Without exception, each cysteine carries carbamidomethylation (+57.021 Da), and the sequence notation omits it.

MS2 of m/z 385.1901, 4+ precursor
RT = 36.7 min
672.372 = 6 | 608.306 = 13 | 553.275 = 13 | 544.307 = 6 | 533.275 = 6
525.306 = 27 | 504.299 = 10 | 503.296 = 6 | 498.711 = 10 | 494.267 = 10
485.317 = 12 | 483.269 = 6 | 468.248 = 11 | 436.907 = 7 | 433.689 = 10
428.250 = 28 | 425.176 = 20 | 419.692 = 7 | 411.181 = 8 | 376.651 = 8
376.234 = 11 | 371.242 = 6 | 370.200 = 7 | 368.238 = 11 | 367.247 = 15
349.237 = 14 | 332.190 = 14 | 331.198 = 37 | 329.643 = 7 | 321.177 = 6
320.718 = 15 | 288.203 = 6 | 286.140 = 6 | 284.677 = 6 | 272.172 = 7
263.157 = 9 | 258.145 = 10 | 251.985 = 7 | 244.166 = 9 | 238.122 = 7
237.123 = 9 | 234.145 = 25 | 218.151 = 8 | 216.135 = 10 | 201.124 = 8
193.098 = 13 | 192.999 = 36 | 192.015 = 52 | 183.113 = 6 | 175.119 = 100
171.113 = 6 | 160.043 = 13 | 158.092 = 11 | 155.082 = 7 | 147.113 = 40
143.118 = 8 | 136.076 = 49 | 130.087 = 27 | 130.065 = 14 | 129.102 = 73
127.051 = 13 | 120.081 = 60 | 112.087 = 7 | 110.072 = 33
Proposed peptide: GNQDKDAHFPPPSK
Est. probability: 0.99
Runners-up: -
Theoretical neutral mass: 1536.7321 Da
Error: -0.5 ppm
Matched intensity: 40%
Backbone bonds with an ion: 7 of 13
Protein match: OCIA domain-containing protein 2 (OCIAD2, Q56VL3)
Protein positions: 8-21
Taxon: Homo sapiens
Precursor neutral mass: 1536.731 Da
Identified fragments:
672.372 = 6 = y6 | 608.306 = 13 = unassigned | 553.275 = 13 = unassigned | 544.307 = 6 = unassigned | 533.275 = 6 = unassigned
525.306 = 27 = y5 | 504.299 = 10 = unassigned | 503.296 = 6 = unassigned | 498.711 = 10 = b9-NH3^2 | 494.267 = 10 = unassigned
485.317 = 12 = unassigned | 483.269 = 6 = unassigned | 468.248 = 11 = unassigned | 436.907 = 7 = unassigned | 433.689 = 10 = b8^2
428.250 = 28 = y4 | 425.176 = 20 = b8-NH3^2 | 419.692 = 7 = unassigned | 411.181 = 8 = unassigned | 376.651 = 8 = unassigned
376.234 = 11 = unassigned | 371.242 = 6 = unassigned | 370.200 = 7 = unassigned | 368.238 = 11 = unassigned | 367.247 = 15 = unassigned
349.237 = 14 = unassigned | 332.190 = 14 = unassigned | 331.198 = 37 = y3 | 329.643 = 7 = b6^2 | 321.177 = 6 = unassigned
320.718 = 15 = unassigned | 288.203 = 6 = unassigned | 286.140 = 6 = unassigned | 284.677 = 6 = unassigned | 272.172 = 7 = unassigned
263.157 = 9 = y5^2 | 258.145 = 10 = unassigned | 251.985 = 7 = unassigned | 244.166 = 9 = unassigned | 238.122 = 7 = unassigned
237.123 = 9 = unassigned | 234.145 = 25 = y2 | 218.151 = 8 = unassigned | 216.135 = 10 = y2-H2O | 201.124 = 8 = unassigned
193.098 = 13 = unassigned | 192.999 = 36 = unassigned | 192.015 = 52 = unassigned | 183.113 = 6 = unassigned | 175.119 = 100 = unassigned
171.113 = 6 = unassigned | 160.043 = 13 = unassigned | 158.092 = 11 = unassigned | 155.082 = 7 = unassigned | 147.113 = 40 = y1
143.118 = 8 = unassigned | 136.076 = 49 = unassigned | 130.087 = 27 = y1-NH3 | 130.065 = 14 = unassigned | 129.102 = 73 = y1-H2O
127.051 = 13 = unassigned | 120.081 = 60 = Imm-F | 112.087 = 7 = unassigned | 110.072 = 33 = Imm-H

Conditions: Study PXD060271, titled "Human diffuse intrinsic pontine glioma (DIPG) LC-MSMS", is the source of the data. Species: Homo sapiens. Recorded for this sample: material: cells; extract: anti-Flag immunoprecipitation. The peptides result from digestion with trypsin. MS/MS on Q Exactive HF, fragmentation by HCD.